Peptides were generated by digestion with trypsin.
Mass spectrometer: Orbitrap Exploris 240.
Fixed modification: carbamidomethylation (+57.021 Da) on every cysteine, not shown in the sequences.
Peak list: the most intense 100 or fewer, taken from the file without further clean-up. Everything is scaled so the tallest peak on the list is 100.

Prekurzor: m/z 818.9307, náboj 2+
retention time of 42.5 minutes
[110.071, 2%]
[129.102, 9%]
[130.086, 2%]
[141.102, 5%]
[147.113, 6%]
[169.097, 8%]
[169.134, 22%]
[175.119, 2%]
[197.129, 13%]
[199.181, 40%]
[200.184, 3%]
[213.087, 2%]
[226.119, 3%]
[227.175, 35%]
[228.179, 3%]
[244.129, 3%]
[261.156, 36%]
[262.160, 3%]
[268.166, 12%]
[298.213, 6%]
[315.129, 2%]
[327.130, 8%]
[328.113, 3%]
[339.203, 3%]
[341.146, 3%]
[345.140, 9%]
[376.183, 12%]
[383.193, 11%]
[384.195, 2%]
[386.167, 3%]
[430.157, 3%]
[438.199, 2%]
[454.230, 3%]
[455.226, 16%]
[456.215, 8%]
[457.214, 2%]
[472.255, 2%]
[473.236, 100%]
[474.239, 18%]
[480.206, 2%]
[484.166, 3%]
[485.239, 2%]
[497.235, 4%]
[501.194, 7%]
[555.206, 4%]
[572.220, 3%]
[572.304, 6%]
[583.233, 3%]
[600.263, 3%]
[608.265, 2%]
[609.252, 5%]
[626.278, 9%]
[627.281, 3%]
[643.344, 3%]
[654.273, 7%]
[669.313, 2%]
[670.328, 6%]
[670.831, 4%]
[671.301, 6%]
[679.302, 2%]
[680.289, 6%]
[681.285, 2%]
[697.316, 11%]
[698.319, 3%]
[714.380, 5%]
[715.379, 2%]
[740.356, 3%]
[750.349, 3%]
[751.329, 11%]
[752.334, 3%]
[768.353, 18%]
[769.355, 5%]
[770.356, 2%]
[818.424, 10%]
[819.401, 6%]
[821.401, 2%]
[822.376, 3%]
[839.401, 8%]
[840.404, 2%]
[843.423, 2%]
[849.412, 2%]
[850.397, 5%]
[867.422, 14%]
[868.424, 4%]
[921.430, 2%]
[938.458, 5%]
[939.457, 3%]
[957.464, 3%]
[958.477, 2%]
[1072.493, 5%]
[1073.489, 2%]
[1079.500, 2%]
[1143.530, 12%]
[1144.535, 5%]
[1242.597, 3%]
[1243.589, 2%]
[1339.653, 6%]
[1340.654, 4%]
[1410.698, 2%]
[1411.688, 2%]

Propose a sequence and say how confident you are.
LIAPVADNEAAVPN[+0.9840]NK [0.98]

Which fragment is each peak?
129.102: y_1-H2O | 130.086: y_1-NH3 | 141.102: AP-CO internal | 147.113: y_1 | 169.097: AP internal | 169.134: PV-CO internal | 197.129: PV internal | 199.181: a_2 | 200.184: a_2 isotope | 213.087: PN[+0.9840] internal | 227.175: b_2 | 228.179: b_2 isotope | 244.129: y_2-NH3 | 261.156: y_2 | 262.160: y_2 isotope | 268.166: APV internal | 298.213: b_3 | 315.129: NEA internal | 327.130: PN[+0.9840]N internal | 339.203: APVA internal | 376.183: y_3 | 383.193: PVAD internal | 384.195: PVAD internal isotope | 386.167: NEAA internal | 430.157: ADNE internal | 455.226: y_4-H2O | 473.236: y_4 | 474.239: y_4 isotope | 497.235: PVADN internal | 572.304: y_5 | 626.278: PVADNE internal | 627.281: PVADNE internal isotope | 643.344: y_6 | 670.328: y_13++ | 670.831: y_13++ isotope | 714.380: y_7 | 715.379: y_7 isotope | 843.423: y_8 | 957.464: y_9 | 1072.493: y_10 | 1073.489: y_10 isotope | 1143.530: y_11 | 1144.535: y_11 isotope | 1242.597: y_12 | 1339.653: y_13 | 1340.654: y_13 isotope | 1410.698: y_14

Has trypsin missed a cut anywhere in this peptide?
It has none.

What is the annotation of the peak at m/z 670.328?
What appears at m/z 670.328 is y_13++, namely the last 13 residues (PVADNEAAVPNNK), charge 2+.

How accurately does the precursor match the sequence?
The mass error is 0.0 ppm, as the calculated m/z is 818.9307.

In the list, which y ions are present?
y1, y2, y3, y4, y5, y6, y7, y8, y9, y10, y11, y12, y13 and y14.